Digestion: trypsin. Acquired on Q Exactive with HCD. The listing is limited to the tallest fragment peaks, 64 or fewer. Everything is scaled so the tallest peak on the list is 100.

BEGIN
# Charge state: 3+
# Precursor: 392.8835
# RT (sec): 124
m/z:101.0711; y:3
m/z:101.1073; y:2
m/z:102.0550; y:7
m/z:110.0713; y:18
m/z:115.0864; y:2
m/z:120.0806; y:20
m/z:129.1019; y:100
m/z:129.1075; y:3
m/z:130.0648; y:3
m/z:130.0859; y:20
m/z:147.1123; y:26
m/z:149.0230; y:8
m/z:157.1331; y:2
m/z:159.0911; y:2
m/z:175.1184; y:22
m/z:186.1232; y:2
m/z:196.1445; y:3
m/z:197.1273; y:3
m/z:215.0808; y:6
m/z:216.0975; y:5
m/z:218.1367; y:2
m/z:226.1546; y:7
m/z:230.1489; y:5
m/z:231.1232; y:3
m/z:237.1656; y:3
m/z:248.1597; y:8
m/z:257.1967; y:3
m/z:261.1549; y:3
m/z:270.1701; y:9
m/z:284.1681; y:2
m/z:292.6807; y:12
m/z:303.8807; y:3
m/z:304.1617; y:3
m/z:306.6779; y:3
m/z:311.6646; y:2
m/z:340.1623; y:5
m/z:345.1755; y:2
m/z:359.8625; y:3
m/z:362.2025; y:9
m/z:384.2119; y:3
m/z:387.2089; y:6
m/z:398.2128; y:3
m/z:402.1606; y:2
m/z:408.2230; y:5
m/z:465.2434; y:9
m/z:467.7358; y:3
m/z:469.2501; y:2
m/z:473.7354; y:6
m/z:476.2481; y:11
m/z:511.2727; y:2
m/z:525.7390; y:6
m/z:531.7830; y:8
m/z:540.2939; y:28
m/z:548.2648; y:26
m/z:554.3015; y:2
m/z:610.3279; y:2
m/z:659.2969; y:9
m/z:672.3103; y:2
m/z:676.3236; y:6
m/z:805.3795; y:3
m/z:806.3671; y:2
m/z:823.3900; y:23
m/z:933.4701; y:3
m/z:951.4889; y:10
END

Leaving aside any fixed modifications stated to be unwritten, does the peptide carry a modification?
No.

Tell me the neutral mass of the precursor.
1175.629 Da, from (m/z − 1.00728) × 3.

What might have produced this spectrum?
PKKFQGENTK (confident)

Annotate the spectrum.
{"y1+ +K": 147.1123, "y2+ +T": 248.1597, "y3+ +N": 362.2025, "y5+ +GE": 548.2648, "y6+ +Q": 676.3236, "y7+ +F": 823.3900, "y8+ +K": 951.4889, "y8++": 476.2481, "y9++ +K": 540.2939, "b2+ +PK": 226.1546, "b7++": 408.2230, "b8++ +N": 465.2434, "y1-H2O+": 129.1019, "y1-NH3+": 130.0859, "y2-H2O+": 230.1489, "y3-NH3+": 345.1755, "y6-NH3+": 659.2969, "y7-H2O+": 805.3795, "y7-NH3+": 806.3671, "y8-H2O+": 933.4701, "y8-NH3++": 467.7358, "y9-NH3++": 531.7830, "b5-NH3++": 306.6779, "precursor-NH3+++": 387.2089, "int. NT": 216.0975, "int. KK": 257.1967, "int. GENT": 402.1606, "Q immonium": 101.0711, "K immonium": 101.1073, "E immonium": 102.0550, "F immonium": 120.0806}

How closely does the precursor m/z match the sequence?
The theoretical m/z is 392.8839, which gives an error of -1.0 ppm.

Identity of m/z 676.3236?
The identity of the m/z 676.3236 peak is y6+: the last 6 residues (QGENTK), charge 1+.

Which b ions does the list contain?
b2, b7 and b8.

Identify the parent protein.
Coiled-coil domain-containing protein 124 (CCDC124, Q96CT7), residues 2 to 11.